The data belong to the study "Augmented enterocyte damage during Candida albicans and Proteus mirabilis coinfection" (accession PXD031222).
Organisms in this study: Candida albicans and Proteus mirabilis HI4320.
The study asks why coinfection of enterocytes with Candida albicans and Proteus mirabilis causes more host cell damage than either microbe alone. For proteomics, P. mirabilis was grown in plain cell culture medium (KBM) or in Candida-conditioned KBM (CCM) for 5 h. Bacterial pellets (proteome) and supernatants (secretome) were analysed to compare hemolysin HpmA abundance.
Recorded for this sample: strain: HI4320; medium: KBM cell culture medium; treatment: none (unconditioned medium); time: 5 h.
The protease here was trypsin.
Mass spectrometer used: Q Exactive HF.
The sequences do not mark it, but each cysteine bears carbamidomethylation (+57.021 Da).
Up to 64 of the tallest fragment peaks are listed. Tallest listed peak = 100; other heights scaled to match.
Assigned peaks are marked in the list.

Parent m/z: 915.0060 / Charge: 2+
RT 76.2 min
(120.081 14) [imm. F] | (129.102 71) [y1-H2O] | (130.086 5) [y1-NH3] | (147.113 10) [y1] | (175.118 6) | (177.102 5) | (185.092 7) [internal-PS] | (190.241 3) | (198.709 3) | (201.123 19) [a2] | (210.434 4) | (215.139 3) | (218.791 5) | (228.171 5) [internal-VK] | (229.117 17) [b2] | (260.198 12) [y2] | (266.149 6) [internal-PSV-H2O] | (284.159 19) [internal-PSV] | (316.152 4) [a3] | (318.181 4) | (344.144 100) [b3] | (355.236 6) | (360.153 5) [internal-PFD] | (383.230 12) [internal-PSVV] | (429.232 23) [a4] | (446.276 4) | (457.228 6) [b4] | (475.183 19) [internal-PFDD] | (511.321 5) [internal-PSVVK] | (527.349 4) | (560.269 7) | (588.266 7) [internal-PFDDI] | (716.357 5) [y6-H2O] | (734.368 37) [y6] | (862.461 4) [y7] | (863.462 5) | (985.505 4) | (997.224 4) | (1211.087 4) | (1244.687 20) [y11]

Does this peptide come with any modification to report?
No, none.

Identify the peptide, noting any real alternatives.
LDDIKPSVVKPFDDIK (almost certain)